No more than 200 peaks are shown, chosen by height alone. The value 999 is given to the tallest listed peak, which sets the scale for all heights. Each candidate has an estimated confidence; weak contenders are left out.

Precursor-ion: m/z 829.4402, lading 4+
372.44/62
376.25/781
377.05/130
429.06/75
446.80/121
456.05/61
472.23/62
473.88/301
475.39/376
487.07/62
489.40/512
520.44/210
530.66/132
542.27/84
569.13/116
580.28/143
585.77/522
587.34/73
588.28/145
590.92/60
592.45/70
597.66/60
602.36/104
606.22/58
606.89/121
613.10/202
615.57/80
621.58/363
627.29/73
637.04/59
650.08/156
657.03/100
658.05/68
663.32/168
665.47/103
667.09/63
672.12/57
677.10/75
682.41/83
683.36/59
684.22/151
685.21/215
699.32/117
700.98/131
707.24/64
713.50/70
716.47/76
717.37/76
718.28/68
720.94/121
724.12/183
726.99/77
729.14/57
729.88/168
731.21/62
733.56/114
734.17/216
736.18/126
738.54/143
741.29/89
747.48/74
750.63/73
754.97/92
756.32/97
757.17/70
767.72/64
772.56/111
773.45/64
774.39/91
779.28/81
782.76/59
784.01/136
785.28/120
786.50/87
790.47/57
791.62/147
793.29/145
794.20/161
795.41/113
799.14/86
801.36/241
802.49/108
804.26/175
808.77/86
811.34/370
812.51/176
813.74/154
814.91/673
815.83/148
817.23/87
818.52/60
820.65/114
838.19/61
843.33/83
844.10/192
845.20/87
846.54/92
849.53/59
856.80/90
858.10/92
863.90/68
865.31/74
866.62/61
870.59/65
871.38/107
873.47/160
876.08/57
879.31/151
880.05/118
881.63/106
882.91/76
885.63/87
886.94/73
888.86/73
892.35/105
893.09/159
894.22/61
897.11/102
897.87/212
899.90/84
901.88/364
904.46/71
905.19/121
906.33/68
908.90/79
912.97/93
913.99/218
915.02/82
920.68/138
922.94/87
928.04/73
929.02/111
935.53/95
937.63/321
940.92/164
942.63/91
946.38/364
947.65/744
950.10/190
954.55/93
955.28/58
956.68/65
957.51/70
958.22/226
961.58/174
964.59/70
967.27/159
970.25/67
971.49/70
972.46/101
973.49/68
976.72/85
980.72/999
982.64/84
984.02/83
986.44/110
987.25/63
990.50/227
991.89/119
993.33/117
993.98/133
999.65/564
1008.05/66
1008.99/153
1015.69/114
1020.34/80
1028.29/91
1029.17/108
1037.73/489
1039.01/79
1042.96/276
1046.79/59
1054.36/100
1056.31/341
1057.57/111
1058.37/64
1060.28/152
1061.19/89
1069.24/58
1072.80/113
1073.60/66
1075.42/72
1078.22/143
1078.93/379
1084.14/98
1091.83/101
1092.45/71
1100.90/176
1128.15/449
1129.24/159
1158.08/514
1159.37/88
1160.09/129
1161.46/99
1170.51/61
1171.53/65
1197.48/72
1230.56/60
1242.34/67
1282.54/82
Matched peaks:
376.25,y1
377.05,y1+i
473.88,y6(2+)
475.39,y2
849.53,y5
929.02,y17(2+)
946.38,y6
958.22,b17(2+)
1008.99,y18(2+)
1037.73,y19(2+)
1057.57,b7
1058.37,b7+i
1078.93,b20(2+)
1128.15,b21(2+)
1170.51,b8
1230.56,y9
Suggested sequence: [TMT6plex]-SPFYVSFLAGC[Carbamidomethyl]VAGSAAAVAVNPC[Carbamidomethyl]DVVK[TMT6plex]
Assignment confidence: confident, 99%
Modifications: a TMT 6/10/11-plex tag on the N-terminus, carbamidomethylation on C11, carbamidomethylation on C24 and a TMT 6/10/11-plex tag on K28
Elemental formula: C144[13C]8H238N34[15N]2O42S2
Precursor error: +2.2 ppm
Protein: Mitochondrial glutamate carrier 1 (Slc25a22, Q9D6M3)
Species: Mus musculus
Neutral mass: 3313.732 Da
Order taken from the database: S1-F7, V12-A17, A18-V19, C24-V26

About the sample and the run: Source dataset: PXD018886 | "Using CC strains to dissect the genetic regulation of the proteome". Taxonomy: Mus musculus. Experimental condition: material: liver; strain: Collaborative Cross inbred strains (mixed); mixed: 10 Collaborative Cross mice of both sexes plus pooled reference channel. The sample was digested using trypsin. Mass spectrometer Orbitrap Fusion Lumos, fragmentation CID. Expect fragment mass errors of up to 0.5 m/z.